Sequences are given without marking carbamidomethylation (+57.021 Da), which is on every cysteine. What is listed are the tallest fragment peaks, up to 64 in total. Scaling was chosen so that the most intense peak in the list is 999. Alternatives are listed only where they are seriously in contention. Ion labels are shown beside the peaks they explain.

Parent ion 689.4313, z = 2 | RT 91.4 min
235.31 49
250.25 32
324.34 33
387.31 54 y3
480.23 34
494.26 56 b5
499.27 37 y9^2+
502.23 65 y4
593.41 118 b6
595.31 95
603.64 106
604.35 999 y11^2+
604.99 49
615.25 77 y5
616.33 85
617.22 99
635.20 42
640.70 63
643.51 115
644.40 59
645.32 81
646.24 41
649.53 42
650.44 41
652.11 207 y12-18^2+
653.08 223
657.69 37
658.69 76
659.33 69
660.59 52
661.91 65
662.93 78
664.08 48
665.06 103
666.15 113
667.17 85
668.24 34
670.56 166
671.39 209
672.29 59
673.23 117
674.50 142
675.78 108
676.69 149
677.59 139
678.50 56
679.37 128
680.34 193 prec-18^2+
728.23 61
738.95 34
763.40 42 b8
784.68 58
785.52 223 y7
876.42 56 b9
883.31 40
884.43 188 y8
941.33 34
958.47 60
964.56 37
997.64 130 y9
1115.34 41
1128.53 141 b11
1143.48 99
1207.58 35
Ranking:
#1 GIPILVGLLDHPK(+6.02) (99%)
Chemical formula: C59[13C]6H110N16O16
Theoretical neutral mass: 1376.8487 Da
Error: -0.5 ppm
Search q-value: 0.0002
Precursor neutral mass: 1376.848 Da
Order not shown by the fragments: G1-I2, P3-I4, G7-L8, P12-K13

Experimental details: Biological source: Mus musculus. Enzyme used for proteolysis: trypsin. Measured on LTQ Orbitrap. Low-resolution MS/MS; allow 0.5 m/z on fragment masses.